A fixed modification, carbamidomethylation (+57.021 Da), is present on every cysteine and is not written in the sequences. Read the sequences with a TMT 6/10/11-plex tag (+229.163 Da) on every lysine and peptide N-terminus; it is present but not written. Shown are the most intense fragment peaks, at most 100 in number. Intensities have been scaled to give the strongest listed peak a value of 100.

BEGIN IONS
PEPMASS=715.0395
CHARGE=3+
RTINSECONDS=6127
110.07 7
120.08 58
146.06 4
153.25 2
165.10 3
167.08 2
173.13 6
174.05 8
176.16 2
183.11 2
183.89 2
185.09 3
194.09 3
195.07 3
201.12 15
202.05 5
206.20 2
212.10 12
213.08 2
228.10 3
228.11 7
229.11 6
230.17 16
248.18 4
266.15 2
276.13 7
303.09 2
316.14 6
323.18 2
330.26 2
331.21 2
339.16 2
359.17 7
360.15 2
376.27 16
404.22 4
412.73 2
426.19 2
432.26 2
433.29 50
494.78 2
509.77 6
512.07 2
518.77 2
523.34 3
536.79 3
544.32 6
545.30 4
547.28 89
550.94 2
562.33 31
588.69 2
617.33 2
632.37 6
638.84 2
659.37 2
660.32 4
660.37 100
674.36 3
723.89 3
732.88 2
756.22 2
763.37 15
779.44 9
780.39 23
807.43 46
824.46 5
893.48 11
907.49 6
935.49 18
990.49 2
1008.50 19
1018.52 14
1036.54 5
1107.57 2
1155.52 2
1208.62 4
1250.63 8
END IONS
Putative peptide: TTDIFQTVDLW(diox)EGK
Estimated probability: 90%
Mods: dioxidation on W11
Elemental formula: C91[13C]8H153N19[15N]2O31
Calculated mass: 2142.1250 Da
Precursor mass error: -13.2 ppm
Matched intensity: 80%
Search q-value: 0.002
Order taken from the database: none
Labelled peaks: [(376.27, "y1+"), (433.29, "y2+"), (562.33, "y3+"), (780.39, "y4+"), (893.48, "y5+"), (1008.50, "y6+"), (1107.57, "y7+"), (1208.62, "y8+"), (331.21, "b1+"), (432.26, "b2+"), (547.28, "b3+"), (660.37, "b4+"), (807.43, "b5+"), (935.49, "b6+"), (1036.54, "b7+"), (1250.63, "b9+"), (544.32, "y3-H2O+"), (545.30, "y3-NH3+"), (763.37, "y4-NH3+"), (990.49, "y6-H2O+"), (1018.52, "b7-H2O+"), (632.37, "a4+"), (779.44, "a5+"), (907.49, "a6+"), (173.13, "internal TV-CO"), (183.11, "internal TV-H2O"), (201.12, "internal TV"), (229.11, "internal DI"), (276.13, "internal FQ"), (316.14, "internal TVD"), (120.08, "Imm-F"), (230.17, "whole tag")]

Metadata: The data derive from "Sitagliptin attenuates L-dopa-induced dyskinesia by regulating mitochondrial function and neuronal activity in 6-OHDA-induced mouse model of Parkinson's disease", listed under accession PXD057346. This one is from Mus musculus. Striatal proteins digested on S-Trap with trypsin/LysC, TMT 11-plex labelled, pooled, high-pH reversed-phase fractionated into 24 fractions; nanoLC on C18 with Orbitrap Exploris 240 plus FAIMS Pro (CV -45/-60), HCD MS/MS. Sample details: run type: fraction series; material: striatum; mixed conditions: vehicle + L-dopa and sitagliptin + L-dopa; fraction: fraction 05. Digestion protease: trypsin. Tandem mass spectra were obtained on Orbitrap Exploris 240 by means of HCD fragmentation.